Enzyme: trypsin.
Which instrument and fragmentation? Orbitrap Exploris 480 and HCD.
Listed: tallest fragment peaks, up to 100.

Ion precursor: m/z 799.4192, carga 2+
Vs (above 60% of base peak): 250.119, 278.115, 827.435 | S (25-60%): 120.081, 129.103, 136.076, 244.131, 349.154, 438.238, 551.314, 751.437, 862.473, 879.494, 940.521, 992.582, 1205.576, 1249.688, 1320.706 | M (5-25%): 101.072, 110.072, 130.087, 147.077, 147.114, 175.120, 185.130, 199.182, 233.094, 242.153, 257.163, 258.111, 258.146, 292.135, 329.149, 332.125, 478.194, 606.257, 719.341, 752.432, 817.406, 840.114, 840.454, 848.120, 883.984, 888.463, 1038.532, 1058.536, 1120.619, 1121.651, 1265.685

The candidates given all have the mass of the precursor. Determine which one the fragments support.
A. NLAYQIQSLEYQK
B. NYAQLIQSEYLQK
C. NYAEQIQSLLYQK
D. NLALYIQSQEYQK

C, i.e. NYAEQIQSLLYQK. Count the b and y ions that match: 2 for A, 6 for B, 13 for C and 2 for D.

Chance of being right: 99%
Peak annotations:
| m/z | ion |
|---|---|
| 250.119 | a2+ |
| 278.115 | b2+ |
| 1249.688 | y10+ |
| 1320.706 | y11+ |
| 129.103 | y1-H2O+ |
| 136.076 | immonium Y |
| 879.494 | y7+ |
| 349.154 | b3+ |
| 751.437 | y6+ |
| 438.238 | y3+ |
| 992.582 | y8+ |
| 862.473 | y7-NH3+ |
| 551.314 | y4+ |
| 478.194 | b4+ |
| 101.072 | immonium Q |
| 606.257 | b5+ |
| 130.087 | y1-NH3+ |
| 332.125 | b3-NH3+ |
| 258.146 | y2-NH3+ |
| 242.153 | QI internal |
| 719.341 | b6+ |
| 147.114 | y1+ |
| 329.149 | AEQ internal |
| 258.111 | EQ internal |
| 257.163 | y2-H2O+ |